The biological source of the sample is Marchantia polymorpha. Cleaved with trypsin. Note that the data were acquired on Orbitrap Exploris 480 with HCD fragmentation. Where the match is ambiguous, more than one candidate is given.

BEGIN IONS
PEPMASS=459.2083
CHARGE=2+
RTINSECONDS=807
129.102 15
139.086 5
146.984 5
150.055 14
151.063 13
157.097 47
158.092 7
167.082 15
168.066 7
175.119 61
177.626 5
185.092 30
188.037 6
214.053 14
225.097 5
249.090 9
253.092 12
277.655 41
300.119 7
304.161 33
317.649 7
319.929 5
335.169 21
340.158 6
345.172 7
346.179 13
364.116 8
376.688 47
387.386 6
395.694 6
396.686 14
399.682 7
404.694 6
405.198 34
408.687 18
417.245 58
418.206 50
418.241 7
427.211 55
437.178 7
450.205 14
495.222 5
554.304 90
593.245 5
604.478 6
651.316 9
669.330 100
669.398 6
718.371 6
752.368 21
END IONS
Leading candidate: TM[Oxidation]DHLER (0.99)
Formula: C36H60N12O14S; Calculated monoisotopic mass: 916.4073 Da; Error: -5.7 ppm; Bond coverage: 6 of 6; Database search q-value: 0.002; Neutral mass: 916.402 Da
Peak identities: [(158.092, "y1-NH3+"), (175.119, "y1+"), (185.092, "b2-CH4SO+"), (225.097, "int DH-CO"), (249.090, "b2+"), (253.092, "int DH"), (277.655, "y4++"), (300.119, "b3-CH4SO+"), (304.161, "y2+"), (335.169, "y5++"), (364.116, "b3+"), (376.688, "y6-CH4SO++"), (399.682, "y6-H2O++"), (408.687, "y6++"), (417.245, "y3+"), (427.211, "p-CH4SO++"), (437.178, "b4-CH4SO+"), (450.205, "p-H2O++"), (495.222, "int DHLE"), (554.304, "y4+"), (651.316, "y5-H2O+"), (669.330, "y5+"), (752.368, "y6-CH4SO+")]